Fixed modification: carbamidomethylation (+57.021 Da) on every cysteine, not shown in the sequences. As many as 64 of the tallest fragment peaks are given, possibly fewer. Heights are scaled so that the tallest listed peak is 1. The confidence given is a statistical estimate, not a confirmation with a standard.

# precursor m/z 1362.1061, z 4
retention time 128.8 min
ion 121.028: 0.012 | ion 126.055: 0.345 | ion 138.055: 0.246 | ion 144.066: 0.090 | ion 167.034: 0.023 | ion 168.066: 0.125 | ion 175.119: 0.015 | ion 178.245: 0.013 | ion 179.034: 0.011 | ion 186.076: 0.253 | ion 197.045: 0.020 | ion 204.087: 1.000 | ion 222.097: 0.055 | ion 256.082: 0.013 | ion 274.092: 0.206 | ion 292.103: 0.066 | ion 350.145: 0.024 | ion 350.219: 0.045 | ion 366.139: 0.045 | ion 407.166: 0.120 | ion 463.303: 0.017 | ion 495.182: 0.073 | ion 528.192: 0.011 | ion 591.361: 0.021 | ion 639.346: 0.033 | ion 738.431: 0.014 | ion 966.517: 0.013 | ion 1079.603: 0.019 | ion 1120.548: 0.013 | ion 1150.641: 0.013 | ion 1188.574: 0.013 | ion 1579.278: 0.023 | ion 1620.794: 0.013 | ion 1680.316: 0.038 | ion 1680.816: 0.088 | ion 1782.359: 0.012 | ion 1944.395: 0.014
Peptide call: unassigned
Precursor neutral mass: 5444.395 Da

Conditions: Species: Homo sapiens. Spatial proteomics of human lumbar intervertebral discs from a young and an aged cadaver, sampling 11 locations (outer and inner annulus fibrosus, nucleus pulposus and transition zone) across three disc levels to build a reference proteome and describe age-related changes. Proteolysis: trypsin. Spectra were recorded on Orbitrap Fusion Lumos using HCD fragmentation.